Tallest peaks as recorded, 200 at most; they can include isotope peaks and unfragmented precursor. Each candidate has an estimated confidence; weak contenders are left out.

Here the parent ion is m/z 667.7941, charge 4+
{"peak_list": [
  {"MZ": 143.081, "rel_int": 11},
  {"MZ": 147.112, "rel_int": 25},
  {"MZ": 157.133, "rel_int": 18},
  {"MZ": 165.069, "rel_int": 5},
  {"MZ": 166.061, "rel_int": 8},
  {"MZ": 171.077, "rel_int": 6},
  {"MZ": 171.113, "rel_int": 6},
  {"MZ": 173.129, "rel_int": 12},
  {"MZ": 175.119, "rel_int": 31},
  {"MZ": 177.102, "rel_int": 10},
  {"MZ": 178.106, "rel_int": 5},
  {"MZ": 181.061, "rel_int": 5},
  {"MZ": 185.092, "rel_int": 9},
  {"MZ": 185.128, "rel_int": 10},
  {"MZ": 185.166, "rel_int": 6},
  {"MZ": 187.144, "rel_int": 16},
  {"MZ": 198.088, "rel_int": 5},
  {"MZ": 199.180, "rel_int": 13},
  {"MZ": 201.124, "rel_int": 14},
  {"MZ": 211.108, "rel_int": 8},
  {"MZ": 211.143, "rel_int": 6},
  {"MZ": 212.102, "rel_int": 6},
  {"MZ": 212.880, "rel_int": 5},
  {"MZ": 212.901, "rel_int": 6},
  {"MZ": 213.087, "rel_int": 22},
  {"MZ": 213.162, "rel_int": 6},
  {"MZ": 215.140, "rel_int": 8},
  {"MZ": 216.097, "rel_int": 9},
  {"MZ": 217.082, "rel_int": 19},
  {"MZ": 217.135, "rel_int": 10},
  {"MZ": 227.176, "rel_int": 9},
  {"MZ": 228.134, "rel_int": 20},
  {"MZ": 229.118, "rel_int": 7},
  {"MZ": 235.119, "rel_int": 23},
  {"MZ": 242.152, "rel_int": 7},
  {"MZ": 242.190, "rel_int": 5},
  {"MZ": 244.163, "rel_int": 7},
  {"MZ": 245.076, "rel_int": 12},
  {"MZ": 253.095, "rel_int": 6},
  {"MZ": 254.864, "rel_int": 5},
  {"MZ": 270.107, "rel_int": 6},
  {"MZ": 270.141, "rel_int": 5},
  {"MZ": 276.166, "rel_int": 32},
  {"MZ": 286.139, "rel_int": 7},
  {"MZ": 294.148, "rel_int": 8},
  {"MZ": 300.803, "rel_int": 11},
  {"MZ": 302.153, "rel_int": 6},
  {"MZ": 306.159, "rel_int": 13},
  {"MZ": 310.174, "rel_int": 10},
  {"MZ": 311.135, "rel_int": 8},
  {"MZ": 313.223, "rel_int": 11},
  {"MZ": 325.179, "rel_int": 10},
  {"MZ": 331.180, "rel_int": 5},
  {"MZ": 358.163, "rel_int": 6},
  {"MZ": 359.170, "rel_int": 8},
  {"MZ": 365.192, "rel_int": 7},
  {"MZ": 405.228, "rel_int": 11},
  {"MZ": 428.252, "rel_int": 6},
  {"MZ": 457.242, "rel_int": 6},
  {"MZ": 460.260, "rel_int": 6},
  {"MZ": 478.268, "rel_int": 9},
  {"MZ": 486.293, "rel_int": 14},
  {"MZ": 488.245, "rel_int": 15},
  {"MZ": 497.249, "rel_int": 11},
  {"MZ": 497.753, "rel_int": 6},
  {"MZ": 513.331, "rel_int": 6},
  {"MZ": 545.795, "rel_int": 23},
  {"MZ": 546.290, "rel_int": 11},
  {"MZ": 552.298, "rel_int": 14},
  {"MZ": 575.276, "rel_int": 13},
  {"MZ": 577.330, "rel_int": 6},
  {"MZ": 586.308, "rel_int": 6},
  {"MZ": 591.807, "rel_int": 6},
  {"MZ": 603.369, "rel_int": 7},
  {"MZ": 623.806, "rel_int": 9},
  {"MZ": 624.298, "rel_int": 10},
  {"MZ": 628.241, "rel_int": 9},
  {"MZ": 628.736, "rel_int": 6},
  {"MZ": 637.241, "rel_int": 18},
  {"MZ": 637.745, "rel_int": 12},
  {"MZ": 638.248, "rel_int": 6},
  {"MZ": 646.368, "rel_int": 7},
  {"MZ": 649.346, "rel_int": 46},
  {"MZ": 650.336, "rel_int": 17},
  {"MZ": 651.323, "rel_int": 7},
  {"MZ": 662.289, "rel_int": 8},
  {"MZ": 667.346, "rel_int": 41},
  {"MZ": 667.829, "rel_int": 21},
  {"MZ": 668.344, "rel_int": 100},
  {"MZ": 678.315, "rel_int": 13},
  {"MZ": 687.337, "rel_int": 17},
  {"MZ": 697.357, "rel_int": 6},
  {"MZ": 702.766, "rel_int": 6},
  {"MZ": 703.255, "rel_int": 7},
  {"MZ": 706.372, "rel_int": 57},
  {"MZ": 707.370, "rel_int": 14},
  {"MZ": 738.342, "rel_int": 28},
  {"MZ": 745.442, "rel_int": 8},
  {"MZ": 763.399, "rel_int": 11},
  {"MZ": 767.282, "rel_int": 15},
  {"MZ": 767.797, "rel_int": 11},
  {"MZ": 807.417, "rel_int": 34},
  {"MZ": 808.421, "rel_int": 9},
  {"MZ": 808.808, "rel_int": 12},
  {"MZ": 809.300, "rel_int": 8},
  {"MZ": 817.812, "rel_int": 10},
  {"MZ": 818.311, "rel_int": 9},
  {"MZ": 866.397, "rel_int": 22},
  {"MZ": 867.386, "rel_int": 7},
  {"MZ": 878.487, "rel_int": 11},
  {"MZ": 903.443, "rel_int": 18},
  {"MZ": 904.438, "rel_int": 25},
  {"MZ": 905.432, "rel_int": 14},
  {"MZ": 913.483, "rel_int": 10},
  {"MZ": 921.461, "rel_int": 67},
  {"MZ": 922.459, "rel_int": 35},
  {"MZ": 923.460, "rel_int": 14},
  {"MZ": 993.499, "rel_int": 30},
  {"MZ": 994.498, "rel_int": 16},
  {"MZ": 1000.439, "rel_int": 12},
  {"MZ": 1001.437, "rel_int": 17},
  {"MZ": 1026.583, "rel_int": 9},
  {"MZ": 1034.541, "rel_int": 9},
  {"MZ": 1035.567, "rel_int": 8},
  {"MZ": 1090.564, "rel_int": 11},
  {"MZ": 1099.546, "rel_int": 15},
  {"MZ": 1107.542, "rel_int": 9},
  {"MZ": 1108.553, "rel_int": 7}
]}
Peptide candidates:
1. VQHC(+57.02)HYC(+57.02)SGSGMETINTGPFVMR | 0.99
Mods: carbamidomethylation on C4 and carbamidomethylation on C7; Matched intensity: 32%; Cleavages seen: 15 of 22; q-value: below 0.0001; Source protein: DnaJ homolog subfamily A member 3, mitochondrial (Dnaja3, A6K4R9); Location: 250-272; Neutral mass: 2667.147 Da; Residues whose order the peaks leave open: V1-Q2, C4-H5, Y6-G11
Interpreted peaks: 175.119 [y1]; 211.108 [b2-NH3]; 228.134 [b2]; 306.159 [y2]; 325.179 [y5++]; 365.192 [b3]; 405.228 [y3]; 552.298 [y4]; 628.241 [b11-H2O++]; 637.241 [b11++]; 637.745 [b11++ isotope]; 638.248 [b11++ 2nd isotope]; 649.346 [y5]; 662.289 [b5]; 702.766 [b12++]; 706.372 [y6]; 707.370 [y6 isotope]; 767.282 [b13++]; 807.417 [y7]; 808.421 [y7 isotope]; 808.808 [b14-H2O++]; 817.812 [b14++]; 818.311 [b14++ isotope]; 903.443 [y8-H2O]; 904.438 [y8-NH3]; 921.461 [y8]; 922.459 [y8 isotope]; 923.460 [y8 2nd isotope]; 1034.541 [y9]

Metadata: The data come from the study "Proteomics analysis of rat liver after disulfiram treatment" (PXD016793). Sample species: Rattus norvegicus. Experimental condition: strain: Sprague-Dawley; material: liver; treatment: none (standard diet alone); dose: 0 mg/kg body weight; medium: standard diet; time: 12 weeks. The protein sample was treated with trypsin for digestion. Fragmentation was carried out by HCD, with Q Exactive as the instrument.